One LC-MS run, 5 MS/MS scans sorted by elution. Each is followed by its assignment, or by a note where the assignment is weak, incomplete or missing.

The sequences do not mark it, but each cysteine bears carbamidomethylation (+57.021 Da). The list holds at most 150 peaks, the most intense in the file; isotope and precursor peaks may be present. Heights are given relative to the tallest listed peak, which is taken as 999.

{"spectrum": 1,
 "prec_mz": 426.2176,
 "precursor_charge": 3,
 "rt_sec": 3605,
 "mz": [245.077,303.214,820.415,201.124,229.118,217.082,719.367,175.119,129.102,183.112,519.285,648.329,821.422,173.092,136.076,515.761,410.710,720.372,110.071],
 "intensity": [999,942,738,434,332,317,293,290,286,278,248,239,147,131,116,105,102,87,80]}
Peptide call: IDEVTAETDKR
Posterior probability: 99%
Also possible: n/a
Modifications: none; Calculated mass: 1275.6307 Da; Bond coverage: 7 of 10; From protein: SAP domain-containing protein (CELE_Y53G8AR.6, Q9N3G0); Organism: Caenorhabditis elegans
Fragment ions: 173.092 [internal-TA], 175.119 [y_1], 201.124 [a_2], 217.082 [internal-TD], 229.118 [b_2], 245.077 [internal-DE], 303.214 [y_2], 410.710 [y_7²⁺], 515.761 [y_9-H2O²⁺], 519.285 [y_4], 648.329 [y_5], 719.367 [y_6], 720.372 [y_6+i], 820.415 [y_7], 821.422 [y_7+i]

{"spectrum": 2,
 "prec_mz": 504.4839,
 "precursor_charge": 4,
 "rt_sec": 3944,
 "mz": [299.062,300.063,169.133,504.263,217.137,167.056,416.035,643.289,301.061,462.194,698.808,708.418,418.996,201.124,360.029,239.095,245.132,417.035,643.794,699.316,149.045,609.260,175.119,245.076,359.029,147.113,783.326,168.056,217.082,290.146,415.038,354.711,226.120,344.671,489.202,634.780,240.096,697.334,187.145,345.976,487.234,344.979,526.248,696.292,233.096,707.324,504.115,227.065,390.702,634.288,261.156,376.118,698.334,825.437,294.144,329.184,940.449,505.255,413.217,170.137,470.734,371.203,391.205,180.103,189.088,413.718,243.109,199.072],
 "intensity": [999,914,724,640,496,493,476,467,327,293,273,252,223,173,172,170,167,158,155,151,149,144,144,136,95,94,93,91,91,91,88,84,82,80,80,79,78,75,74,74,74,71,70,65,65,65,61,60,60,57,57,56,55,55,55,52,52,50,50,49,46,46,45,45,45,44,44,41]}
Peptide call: LMEDLQSEEDKGNHQNK
Posterior probability: 99%
Also possible: n/a
Modifications: none; Calculated mass: 2013.9062 Da; Bond coverage: 9 of 16; From protein: Myosin-4 (unc-54, P02566); Organism: Caenorhabditis elegans
Fragment ions: 147.113 [y_1], 217.137 [a_2], 245.132 [b_2], 261.156 [y_2], 329.184 [internal-LQS], 371.203 [y_3-H2O], 376.118 [internal-MED], 413.217 [y_7²⁺], 413.718 [y_7²⁺+i], 470.734 [y_8²⁺], 489.202 [b_4], 526.248 [y_9-H2O²⁺], 634.288 [y_11-H2O²⁺], 634.780 [y_11-NH3²⁺], 643.289 [y_11²⁺], 643.794 [y_11²⁺+i], 697.334 [y_6], 698.334 [y_6+i], 698.808 [y_12-NH3²⁺], 699.316 [y_12-NH3²⁺+i], 707.324 [y_12²⁺], 825.437 [y_7], 940.449 [y_8]

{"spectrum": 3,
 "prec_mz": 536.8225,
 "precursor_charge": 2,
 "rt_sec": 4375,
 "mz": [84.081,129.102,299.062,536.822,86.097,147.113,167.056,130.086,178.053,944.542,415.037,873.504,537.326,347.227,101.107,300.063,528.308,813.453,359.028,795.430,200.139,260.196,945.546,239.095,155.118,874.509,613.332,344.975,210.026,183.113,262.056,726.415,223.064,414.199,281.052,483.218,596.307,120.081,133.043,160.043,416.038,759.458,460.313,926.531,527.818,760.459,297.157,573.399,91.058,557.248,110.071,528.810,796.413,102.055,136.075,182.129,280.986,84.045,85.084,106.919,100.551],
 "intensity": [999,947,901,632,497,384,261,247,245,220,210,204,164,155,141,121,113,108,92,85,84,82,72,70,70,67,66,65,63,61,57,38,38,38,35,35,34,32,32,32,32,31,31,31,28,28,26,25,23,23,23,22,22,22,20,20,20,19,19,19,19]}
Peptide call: KANGEILSIK
Posterior probability: 99%
Also possible: n/a
Modifications: none; Calculated mass: 1071.6288 Da; Bond coverage: 8 of 9; From protein: Large ribosomal subunit protein eL20 (rpl-18A, O44480); Organism: Caenorhabditis elegans
Fragment ions: 84.045 [immonium E-H2O], 84.081 [immonium K-NH3], 85.084 [immonium K-NH3+i], 86.097 [immonium L/I], 101.107 [a_1], 102.055 [immonium E], 129.102 [y_1-H2O], 130.086 [y_1-NH3], 147.113 [y_1], 182.129 [b_2-H2O], 183.113 [b_2-NH3], 200.139 [b_2], 260.196 [y_2], 297.157 [b_3-NH3], 347.227 [y_3], 414.199 [internal-NGEI], 460.313 [y_4], 483.218 [b_5-NH3], 527.818 [precursor-H2O²⁺], 528.308 [precursor-NH3²⁺], 528.810 [precursor-NH3²⁺+i], 536.822 [precursor²⁺], 537.326 [precursor²⁺+i], 573.399 [y_5], 596.307 [b_6-NH3], 613.332 [b_6], 726.415 [b_7], 759.458 [y_7], 760.459 [y_7+i], 795.430 [b_8-H2O], 796.413 [b_8-NH3], 813.453 [b_8], 873.504 [y_8], 874.509 [y_8+i], 926.531 [b_9], 944.542 [y_9], 945.546 [y_9+i]

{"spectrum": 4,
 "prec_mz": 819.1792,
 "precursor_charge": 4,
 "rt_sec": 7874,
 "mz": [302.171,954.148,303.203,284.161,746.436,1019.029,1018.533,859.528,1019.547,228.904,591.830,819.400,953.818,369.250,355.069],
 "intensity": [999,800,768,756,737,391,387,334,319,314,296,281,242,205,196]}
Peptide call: TVTISGDLNLSHPVNSIEVDGEHITTQIVGK
Posterior probability: 60%
Also possible: n/a
Fragment ions: 284.161 [b_3-H2O], 302.171 [b_3], 303.203 [y_3], 591.830 [y_11²⁺], 746.436 [y_7], 859.528 [y_8], 953.818 [y_27³⁺], 954.148 [y_27³⁺+i], 1018.533 [y_19²⁺], 1019.029 [y_19²⁺+i]

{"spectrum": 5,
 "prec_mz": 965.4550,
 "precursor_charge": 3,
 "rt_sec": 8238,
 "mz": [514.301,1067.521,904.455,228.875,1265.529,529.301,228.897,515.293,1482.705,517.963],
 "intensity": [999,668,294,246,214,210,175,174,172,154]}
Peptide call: KEGLTPFFACCTAGSTVYGAFDPLER
Posterior probability: 60%
Also possible: n/a
Fragment ions: 514.301 [y_4], 529.301 [b_5], 904.455 [y_8], 1067.521 [y_9]

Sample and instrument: Derived from Caenorhabditis elegans. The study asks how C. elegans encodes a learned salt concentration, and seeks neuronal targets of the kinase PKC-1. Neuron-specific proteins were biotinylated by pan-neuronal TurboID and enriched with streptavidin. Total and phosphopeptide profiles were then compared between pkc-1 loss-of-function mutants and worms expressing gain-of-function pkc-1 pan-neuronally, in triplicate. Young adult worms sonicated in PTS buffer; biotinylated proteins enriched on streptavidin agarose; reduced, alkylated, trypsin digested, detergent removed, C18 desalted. Sample details: material: whole animals, neuronal proteins labelled by TurboID; genotype: pkc-1(nj3) loss of function; pan-neuronal TurboID; time: young adult; extract: streptavidin-enriched proteins, total peptides. Digestion of the proteins employed trypsin. Fragmentation by HCD; spectra measured on Q Exactive HF.